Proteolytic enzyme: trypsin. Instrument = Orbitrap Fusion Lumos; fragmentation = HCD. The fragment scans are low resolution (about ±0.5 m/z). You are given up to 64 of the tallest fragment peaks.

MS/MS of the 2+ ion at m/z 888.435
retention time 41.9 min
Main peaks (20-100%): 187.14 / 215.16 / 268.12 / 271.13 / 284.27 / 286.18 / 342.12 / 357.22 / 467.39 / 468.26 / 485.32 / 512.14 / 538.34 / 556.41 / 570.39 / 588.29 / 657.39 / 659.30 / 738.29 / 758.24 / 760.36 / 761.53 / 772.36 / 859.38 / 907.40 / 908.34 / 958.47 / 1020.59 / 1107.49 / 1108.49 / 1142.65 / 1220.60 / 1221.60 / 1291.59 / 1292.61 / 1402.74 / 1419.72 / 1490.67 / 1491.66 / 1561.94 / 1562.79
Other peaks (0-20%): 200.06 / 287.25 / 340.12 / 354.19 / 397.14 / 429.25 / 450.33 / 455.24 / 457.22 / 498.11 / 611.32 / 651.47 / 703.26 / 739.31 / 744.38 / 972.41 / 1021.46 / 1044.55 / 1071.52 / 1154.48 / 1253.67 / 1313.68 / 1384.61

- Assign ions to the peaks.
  {"588.29": "y5+", "703.26": "y6+ +D", "760.36": "y7+ +G", "907.40": "y8+ +F", "1020.59": "y9+ +I", "1107.49": "y10+ +S", "1220.60": "y11+ +L", "1291.59": "y12+ +A", "1419.72": "y13+ +Q", "1490.67": "y14+ +A", "1561.94": "y15+ +A", "215.16": "b2+ +TL", "286.18": "b3+ +A", "357.22": "b4+ +A", "485.32": "b5+ +Q", "556.41": "b6+ +A", "1402.74": "y13-NH3+", "772.36": "y15-H2O++", "268.12": "b3-H2O+", "538.34": "b6-H2O+", "651.47": "b7-H2O+", "187.14": "a2+", "457.22": "a5+", "761.53": "y7+ isotope", "908.34": "y8+ isotope", "1021.46": "y9+ isotope", "1108.49": "y10+ isotope", "1221.60": "y11+ isotope", "1292.61": "y12+ isotope", "1491.66": "y14+ isotope", "1562.79": "y15+ isotope"}

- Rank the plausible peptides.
  * TLAAQALSIFGDHSDVM | firm, 99%